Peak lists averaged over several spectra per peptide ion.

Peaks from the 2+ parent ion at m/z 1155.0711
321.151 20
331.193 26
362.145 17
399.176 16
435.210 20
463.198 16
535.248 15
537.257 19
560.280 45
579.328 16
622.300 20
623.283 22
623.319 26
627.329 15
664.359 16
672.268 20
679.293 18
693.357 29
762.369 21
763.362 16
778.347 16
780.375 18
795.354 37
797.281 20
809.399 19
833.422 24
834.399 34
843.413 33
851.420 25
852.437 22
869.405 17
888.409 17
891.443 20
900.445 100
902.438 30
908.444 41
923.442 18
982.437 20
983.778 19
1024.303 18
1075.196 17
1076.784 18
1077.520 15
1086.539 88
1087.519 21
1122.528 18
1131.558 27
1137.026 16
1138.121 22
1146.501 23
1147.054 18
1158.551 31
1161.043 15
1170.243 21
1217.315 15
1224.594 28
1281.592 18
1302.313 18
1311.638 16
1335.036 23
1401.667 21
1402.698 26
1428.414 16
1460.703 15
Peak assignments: 331.19 is y3 +GVR; 560.28 is y6 +GGD; 843.41 is y9 +PSV; 900.45 is y10 +G; 1086.54 is y11 +W; 1401.67 is y14 +PFA; 693.36 is b6; 780.38 is b7 +S; 851.42 is b8 +A; 908.44 is b9 +G; 535.25 is y11-NH3^2+; 762.37 is b7-H2O; 833.42 is b8-H2O; 763.36 is b7-H2O iso1; 852.44 is b8 iso1
First choice: FAFVDLSAGPFAWGPSVGGDGVR, probability 0.90
Modifications: none
Elemental formula: C108H153N27O30
Order not shown by the fragments: F1-L6, P10-A12, P15-V17, G18-D20, G21-R23

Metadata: Source species: Zea mays. Fragmentation: CID.